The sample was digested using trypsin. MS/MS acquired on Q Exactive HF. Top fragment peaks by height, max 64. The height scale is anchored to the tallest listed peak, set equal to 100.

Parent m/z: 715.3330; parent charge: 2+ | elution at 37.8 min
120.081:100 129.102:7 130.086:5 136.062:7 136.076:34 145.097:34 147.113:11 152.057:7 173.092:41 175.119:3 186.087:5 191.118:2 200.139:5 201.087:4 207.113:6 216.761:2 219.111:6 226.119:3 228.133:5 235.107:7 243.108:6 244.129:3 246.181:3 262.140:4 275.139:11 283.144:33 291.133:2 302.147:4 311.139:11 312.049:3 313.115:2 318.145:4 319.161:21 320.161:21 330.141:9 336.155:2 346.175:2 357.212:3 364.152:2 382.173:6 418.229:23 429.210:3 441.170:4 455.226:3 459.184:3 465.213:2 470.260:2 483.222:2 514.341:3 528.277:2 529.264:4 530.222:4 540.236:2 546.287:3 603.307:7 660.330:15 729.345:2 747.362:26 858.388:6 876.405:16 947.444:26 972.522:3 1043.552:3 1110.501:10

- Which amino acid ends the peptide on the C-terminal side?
  Lysine [K].

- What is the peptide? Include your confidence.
  TAFYAESGGQVGDK (prob. 0.99)

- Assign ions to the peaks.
  - immonium F, 120.08
- y1-H2O, 129.10
- y1-NH3, 130.09
- immonium Y, 136.08
- a2, 145.10
- y1, 147.11
- b2, 173.09
- internal GQ, 186.09
- internal AF-CO, 191.12
- internal QV-CO, 200.14
- internal AE, 201.09
- internal YA-CO, 207.11
- internal AF, 219.11
- internal QV, 228.13
- internal YA, 235.11
- internal GGQ, 243.11
- y2-H2O, 244.13
- y2, 262.14
- internal FY-CO, 283.14
- b3-H2O, 302.15
- internal FY, 311.14
- y3, 319.16
- b3, 320.16
- internal SGGQ, 330.14
- internal YAE, 364.15
- y4, 418.23
- a4, 455.23
- b4-H2O, 465.21
- b4, 483.22
- y5-H2O, 528.28
- y5-NH3, 529.26
- y5, 546.29
- y6, 603.31
- y7, 660.33
- y8-H2O, 729.35
- y8, 747.36
- y9-H2O, 858.39
- y9, 876.41
- y10, 947.44
- y11, 1110.50

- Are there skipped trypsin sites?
  No site was missed.

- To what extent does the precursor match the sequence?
  Calc. m/z 715.3333, error -0.5 ppm.